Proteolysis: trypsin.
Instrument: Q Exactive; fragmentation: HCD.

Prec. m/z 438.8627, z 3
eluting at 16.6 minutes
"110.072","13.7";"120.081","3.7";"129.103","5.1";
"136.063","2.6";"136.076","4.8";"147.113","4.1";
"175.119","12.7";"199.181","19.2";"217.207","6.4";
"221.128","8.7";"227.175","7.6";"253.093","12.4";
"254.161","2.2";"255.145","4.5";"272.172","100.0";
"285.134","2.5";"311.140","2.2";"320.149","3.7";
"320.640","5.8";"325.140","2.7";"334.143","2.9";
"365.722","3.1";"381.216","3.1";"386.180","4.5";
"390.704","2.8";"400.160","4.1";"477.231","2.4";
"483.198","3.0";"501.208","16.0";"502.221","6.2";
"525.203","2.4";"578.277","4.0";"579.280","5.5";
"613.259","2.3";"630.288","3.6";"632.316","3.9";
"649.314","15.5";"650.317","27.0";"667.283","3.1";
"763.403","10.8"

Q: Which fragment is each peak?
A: {"272.172": "y2", "501.208": "b4", "110.072": "imm H", "175.119": "y1", "253.093": "internal HD", "221.128": "a2", "502.221": "y4", "255.145": "y2-NH3", "386.180": "b3", "400.160": "internal FHD", "120.081": "imm F", "630.288": "y5", "667.283": "b6-H2O", "483.198": "b4-H2O", "334.143": "b6-H2O^2+", "285.134": "internal FH", "613.259": "y5-NH3", "254.161": "y2-H2O"}

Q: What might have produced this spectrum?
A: TFHDPSQDDPR
Assignment confidence: 99%
Other possibilities: none in contention

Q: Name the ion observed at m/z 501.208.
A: The signal at m/z 501.208 corresponds to b4, namely the first 4 residues (TFHD), charge 1+.

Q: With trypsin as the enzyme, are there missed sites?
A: None were missed.